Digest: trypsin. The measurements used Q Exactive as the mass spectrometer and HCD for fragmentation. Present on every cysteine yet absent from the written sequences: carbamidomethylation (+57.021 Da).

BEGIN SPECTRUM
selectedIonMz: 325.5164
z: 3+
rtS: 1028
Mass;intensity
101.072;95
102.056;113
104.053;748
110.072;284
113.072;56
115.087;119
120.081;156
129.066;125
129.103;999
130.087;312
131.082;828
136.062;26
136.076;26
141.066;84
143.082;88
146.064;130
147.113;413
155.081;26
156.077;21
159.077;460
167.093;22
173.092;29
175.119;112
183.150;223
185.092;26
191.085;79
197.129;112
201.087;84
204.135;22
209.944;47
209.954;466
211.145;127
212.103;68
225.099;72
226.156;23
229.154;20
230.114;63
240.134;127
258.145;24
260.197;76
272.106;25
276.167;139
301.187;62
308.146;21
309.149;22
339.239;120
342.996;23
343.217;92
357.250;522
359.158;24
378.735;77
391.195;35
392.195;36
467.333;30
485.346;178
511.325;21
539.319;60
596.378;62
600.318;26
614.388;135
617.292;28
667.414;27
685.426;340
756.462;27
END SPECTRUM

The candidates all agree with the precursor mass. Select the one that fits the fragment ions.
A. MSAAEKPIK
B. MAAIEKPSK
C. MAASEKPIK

Choice A, MSAAEKPIK. Ion types: b and y; matched: 9 for A, 1 for B and 5 for C.

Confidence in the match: 99%
Explained peaks: 147.11 y1 | 260.20 y2 | 357.25 y3 | 485.35 y4 | 614.39 y5 | 685.43 y6 | 343.22 y6++ | 756.46 y7 | 378.74 y7++ | 129.10 y1-H2O | 130.09 y1-NH3 | 339.24 y3-H2O | 467.33 y4-H2O | 596.38 y5-H2O | 667.41 y6-H2O | 272.11 b3-H2O | 191.09 a2 | 212.10 internal-SAA-H2O | 230.11 internal-SAA | 359.16 internal-SAAE | 102.06 immonium E | 104.05 immonium M